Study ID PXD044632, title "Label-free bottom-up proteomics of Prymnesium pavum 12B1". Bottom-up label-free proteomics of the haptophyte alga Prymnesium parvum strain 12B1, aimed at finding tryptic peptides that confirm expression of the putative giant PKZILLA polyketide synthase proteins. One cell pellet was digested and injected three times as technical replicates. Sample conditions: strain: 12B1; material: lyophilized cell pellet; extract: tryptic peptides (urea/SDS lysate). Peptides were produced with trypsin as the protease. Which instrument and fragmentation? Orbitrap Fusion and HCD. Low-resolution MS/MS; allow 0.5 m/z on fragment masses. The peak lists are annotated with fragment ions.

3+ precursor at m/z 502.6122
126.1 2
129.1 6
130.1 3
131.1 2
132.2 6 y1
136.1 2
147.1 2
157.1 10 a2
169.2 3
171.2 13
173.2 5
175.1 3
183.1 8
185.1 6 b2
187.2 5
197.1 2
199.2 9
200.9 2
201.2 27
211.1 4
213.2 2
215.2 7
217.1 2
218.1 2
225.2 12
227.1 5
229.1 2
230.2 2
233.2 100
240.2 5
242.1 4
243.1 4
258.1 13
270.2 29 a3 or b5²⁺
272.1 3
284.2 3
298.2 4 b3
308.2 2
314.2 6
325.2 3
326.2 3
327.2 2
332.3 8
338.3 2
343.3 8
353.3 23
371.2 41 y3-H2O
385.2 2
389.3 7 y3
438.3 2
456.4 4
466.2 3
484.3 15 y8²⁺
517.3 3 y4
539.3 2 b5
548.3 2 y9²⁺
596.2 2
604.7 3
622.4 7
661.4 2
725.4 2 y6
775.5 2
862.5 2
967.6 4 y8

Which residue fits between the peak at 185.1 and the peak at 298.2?
A residue mass of 113.1, that of leucine or isoleucine (L/I), matches the observed gap of 113.1.

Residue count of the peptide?
Residue count: 13.

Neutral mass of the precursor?
The value is 1504.815 Da, the product of (m/z − 1.00728) and 3.

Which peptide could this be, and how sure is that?
SPLIQELAHKQEL
Estimated confidence: 99%
Not ruled out: none close

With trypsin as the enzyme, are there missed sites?
1 missed: after K10.

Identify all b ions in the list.
b2, b3 and b5.

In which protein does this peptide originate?
Uncharacterized protein (AB1Y20_001288, A0AB34KBL9), residues 243 to 255.